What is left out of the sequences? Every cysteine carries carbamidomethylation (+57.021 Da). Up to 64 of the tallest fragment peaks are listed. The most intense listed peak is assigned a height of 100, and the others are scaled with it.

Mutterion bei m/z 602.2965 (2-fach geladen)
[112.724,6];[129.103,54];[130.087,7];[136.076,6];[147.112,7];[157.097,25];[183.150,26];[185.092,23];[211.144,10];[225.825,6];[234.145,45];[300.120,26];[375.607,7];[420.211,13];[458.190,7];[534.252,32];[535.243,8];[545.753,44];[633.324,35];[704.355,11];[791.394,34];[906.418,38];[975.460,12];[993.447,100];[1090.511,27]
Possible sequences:
1) LPSDSAVNGESK 99%
Mods: none
Elemental formula: C49H82N14O21
Precursor mass error: +0.5 ppm
Cleavages seen: 10 of 11
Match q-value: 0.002
From protein: Acyl carrier protein (LOC101264756, A0A3Q7EGP8)
Position in protein: 73-84
Protein's organism: Solanum lycopersicum
Order not shown by the fragments: G9-E10
Ion assignments: {"129.103": "y1-H2O", "130.087": "y1-NH3", "147.112": "y1", "157.097": "int PS-CO", "183.150": "a2", "185.092": "int PS", "211.144": "b2", "234.145": "y2", "300.120": "int PSD", "420.211": "y4", "458.190": "int PSDSA", "534.252": "y5", "545.753": "y11++", "633.324": "y6", "704.355": "y7", "791.394": "y8", "906.418": "y9", "993.447": "y10", "1090.511": "y11"}

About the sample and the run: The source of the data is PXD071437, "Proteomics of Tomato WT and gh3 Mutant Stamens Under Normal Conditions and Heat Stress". Sampled organism(s): Solanum lycopersicum. Recorded for this sample: strain: Micro-Tom; material: stamens from 10 mm floral buds. The peptides come from proteins digested with trypsin. Acquisition was done on Q Exactive.